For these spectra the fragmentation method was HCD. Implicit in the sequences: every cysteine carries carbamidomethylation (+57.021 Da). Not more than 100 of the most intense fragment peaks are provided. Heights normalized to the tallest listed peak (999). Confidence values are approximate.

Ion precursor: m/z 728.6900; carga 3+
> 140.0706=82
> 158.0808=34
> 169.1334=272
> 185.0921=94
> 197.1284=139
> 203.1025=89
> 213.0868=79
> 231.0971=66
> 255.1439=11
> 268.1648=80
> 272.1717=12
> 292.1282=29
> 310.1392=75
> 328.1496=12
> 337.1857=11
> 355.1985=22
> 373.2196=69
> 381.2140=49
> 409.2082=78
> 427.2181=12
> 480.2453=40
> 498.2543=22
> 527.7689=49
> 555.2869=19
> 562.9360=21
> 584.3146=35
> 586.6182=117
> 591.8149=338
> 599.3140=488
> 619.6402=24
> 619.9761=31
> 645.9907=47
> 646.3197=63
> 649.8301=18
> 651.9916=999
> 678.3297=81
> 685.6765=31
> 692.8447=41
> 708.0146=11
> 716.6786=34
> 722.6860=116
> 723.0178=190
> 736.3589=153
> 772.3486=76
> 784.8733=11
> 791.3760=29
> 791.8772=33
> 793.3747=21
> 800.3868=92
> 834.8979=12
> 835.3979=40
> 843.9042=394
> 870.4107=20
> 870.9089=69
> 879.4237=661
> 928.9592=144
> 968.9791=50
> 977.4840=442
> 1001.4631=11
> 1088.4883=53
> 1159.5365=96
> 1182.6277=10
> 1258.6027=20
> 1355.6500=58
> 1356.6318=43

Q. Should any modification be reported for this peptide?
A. No reportable modification.

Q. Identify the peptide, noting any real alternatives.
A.
#1 ETPVASQSSDKPSRDPETPR (prob. 0.99)

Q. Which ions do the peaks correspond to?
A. 169.1334 (int PV-CO), 185.0921 (int PS), 197.1284 (int PV), 203.1025 (a2), 213.0868 (b2-H2O), 231.0971 (b2), 255.1439 (y2-NH3), 268.1648 (int PVA), 272.1717 (y2), 310.1392 (b3-H2O), 328.1496 (b3), 355.1985 (int PVAS), 373.2196 (y3), 409.2082 (b4-H2O), 427.2181 (b4), 480.2453 (b5-H2O), 498.2543 (b5), 527.7689 (y9++), 591.8149 (y10++), 599.3140 (y5), 619.6402 (y17+++), 619.9761 (y17+++ iso1), 651.9916 (y18+++), 685.6765 (y19+++), 692.8447 (y12++), 722.6860 (prec-H2O+++), 723.0178 (prec-NH3+++), 736.3589 (y13++), 791.3760 (y14-H2O++), 791.8772 (y14-NH3++), 793.3747 (b15++), 834.8979 (y15-H2O++), 835.3979 (y15-NH3++), 843.9042 (y15++), 870.4107 (y16-H2O++), 870.9089 (y16-NH3++), 879.4237 (y16++), 928.9592 (y17++), 968.9791 (y18-NH3++), 977.4840 (y18++), 1182.6277 (y10)